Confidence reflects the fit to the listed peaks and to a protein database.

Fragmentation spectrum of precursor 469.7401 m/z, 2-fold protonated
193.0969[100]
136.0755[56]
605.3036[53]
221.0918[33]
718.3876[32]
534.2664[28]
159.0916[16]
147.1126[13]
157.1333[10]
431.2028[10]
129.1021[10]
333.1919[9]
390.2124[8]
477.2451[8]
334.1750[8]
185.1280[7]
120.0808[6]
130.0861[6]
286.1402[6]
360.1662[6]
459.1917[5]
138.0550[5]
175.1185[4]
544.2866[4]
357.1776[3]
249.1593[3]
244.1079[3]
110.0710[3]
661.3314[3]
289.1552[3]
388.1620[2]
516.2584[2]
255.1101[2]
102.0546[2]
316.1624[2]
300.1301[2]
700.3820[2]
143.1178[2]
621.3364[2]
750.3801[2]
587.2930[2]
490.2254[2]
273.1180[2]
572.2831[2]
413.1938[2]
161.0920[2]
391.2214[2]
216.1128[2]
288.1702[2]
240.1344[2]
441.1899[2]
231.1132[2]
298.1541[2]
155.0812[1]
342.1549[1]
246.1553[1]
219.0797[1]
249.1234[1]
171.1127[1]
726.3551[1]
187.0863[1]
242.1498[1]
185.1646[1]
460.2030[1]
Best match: GYLAGSGWK
Chance of being right: 99%
PTMs: none
Chemical formula: C44H63N11O12
Calculated mass: 937.4658 Da
Error: -0.1 ppm
Intensity explained: 80%
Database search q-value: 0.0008
Protein match: Phosphoribosylaminoimidazole-succinocarboxamide synthase (purC, Q1LR36)
Residues: 115-123
Neutral mass: 937.466 Da
Stretches of unproven order: G1-Y2
Assigned peaks: 129.10 = y1-H2O, 130.09 = y1-NH3, 136.08 = imm Y, 147.11 = y1, 157.13 = int LA-CO, 159.09 = imm W, 185.13 = int LA, 193.10 = a2, 216.11 = int GW-CO, 221.09 = b2, 242.15 = int LAG, 244.11 = int GW, 273.12 = int AGSG, 316.16 = b3-H2O, 333.19 = y2, 334.18 = b3, 388.16 = int GSGW, 390.21 = y3, 477.25 = y4, 516.26 = y5-H2O, 534.27 = y5, 587.29 = y6-H2O, 605.30 = y6, 700.38 = y7-H2O, 718.39 = y7

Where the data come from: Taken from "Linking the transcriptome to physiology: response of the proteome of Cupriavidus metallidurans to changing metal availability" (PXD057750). Species sampled: Cupriavidus metallidurans CH34. Experimental condition: medium: Tris-buffered mineral salt medium with sodium gluconate. The peptides come from proteins digested with trypsin. How were the spectra acquired? On Orbitrap Exploris 480, using HCD.